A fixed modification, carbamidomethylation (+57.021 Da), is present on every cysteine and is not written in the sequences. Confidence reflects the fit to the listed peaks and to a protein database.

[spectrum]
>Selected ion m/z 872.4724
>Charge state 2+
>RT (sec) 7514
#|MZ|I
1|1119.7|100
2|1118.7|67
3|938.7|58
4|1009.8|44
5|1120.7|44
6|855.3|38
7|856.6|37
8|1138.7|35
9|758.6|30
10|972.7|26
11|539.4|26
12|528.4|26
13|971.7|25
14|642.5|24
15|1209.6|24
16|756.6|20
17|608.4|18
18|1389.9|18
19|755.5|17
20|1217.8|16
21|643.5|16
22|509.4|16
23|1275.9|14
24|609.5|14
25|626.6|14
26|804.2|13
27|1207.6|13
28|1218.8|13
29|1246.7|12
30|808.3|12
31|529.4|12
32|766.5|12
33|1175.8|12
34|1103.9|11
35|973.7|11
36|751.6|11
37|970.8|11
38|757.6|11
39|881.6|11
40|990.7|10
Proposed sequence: ELINGVFTDINPYIK(+8)
Confidence: confident, 99%
Alternative assignments: none
Modifications: a heavy SILAC label on K15
Elemental formula: C75[13C]6H126N16[15N]2O24
Calculated monoisotopic mass: 1742.9334 Da
Precursor error: -1.8 ppm
Intensity explained: 33%
Backbone bonds with an ion: 7 of 14
From protein: ATP synthase subunit delta (atpH, A6QIV0)
Measured neutral mass: 1742.930 Da
Residues the ladder does not order: I3-G5, T8-I10, P12-K15
Peak annotations:
b5-H2O: 509.4
y4: 528.4
y4 13C: 529.4
b6-H2O: 608.4
b6: 626.6
y5: 642.5
y13(2+): 751.6
y6 or b7-H2O: 755.5
y14(2+): 808.3
b8-H2O: 856.6
y8: 971.7
y9: 1118.7
y10: 1217.8
y10 13C: 1218.8

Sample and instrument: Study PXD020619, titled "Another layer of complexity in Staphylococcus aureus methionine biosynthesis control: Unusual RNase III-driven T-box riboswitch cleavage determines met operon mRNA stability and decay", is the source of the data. Source organism: Staphylococcus aureus subsp. aureus str. Newman. The enzyme used for digestion was trypsin. The technique used to fragment the peptides was CID. Fragment masses are of low resolution, good to about 0.5 m/z.